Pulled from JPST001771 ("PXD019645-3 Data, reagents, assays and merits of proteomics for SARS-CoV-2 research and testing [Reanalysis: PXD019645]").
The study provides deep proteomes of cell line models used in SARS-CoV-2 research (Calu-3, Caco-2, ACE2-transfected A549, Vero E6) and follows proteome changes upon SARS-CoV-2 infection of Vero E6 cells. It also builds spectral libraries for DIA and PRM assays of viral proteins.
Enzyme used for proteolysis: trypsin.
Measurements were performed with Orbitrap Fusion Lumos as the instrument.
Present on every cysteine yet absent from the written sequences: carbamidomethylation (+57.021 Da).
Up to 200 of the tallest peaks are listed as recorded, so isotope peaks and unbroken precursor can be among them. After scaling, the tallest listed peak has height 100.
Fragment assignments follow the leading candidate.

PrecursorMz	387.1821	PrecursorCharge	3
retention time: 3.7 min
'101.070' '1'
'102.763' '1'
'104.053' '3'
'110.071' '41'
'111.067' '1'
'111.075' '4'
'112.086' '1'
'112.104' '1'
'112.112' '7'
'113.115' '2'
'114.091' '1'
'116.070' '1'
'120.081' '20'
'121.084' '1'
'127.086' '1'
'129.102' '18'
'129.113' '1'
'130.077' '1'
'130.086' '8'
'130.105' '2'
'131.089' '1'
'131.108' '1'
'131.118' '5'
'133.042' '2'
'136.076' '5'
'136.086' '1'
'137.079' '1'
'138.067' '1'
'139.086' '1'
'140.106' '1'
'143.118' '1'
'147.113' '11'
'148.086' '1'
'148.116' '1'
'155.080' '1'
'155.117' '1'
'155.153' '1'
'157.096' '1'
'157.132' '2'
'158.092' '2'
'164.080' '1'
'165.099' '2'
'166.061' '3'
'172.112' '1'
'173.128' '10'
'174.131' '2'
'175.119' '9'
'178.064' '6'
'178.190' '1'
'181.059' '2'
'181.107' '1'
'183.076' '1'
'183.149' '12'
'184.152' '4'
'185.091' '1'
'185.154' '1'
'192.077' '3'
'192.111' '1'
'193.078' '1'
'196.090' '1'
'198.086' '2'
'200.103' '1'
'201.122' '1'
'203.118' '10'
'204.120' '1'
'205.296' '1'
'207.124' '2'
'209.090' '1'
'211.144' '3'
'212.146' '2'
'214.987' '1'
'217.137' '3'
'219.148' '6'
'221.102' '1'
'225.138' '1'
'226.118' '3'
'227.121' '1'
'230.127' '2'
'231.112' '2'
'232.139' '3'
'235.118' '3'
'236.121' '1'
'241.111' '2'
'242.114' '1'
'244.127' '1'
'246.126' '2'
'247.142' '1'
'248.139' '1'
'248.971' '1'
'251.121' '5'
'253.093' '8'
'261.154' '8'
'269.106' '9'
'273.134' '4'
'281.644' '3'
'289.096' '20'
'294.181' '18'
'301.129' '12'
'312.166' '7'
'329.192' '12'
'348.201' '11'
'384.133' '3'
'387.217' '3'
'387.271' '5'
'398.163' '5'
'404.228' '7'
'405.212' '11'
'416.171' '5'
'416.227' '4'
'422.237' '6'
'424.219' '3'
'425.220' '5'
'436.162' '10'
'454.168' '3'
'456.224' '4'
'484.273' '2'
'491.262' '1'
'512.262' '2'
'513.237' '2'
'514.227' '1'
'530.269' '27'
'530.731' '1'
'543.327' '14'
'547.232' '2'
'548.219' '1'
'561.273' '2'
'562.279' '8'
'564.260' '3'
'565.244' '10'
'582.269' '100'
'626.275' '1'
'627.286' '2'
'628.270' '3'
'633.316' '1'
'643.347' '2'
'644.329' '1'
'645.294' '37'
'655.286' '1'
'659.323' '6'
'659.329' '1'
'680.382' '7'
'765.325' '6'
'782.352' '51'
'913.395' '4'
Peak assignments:
mz,ion
175.12,y1 +R
232.14,y2 +G
329.19,y3 +P
165.10,y3^2
416.23,y4 +S
530.27,y5 +N
645.29,y6 +D
782.35,y7 +H
913.40,y8 +M
530.73,y9^2 +F
247.14,b2 +VF
416.17,b7^2
158.09,y1-NH3
312.17,y3-NH3
200.10,y4-NH3^2
512.26,y5-H2O
513.24,y5-NH3
627.29,y6-H2O
628.27,y6-NH3
765.33,y7-NH3
219.15,a2
242.11,internal SPG
384.13,internal MHD
454.17,internal HDNS
104.05,immonium M
110.07,immonium H
112.09,immonium R-NH3
120.08,immonium F
129.11,immonium R
111.08,immonium H isotope
121.08,immonium F isotope
Candidate: VFMHDNSPGR, secure, 99%
Chemical formula: C49H74N16O15S; Calculated mass: 1158.5240 Da; Error: +0.4 ppm; Explained intensity: 35%; Precursor neutral mass: 1158.524 Da; Residues whose order the peaks leave open: none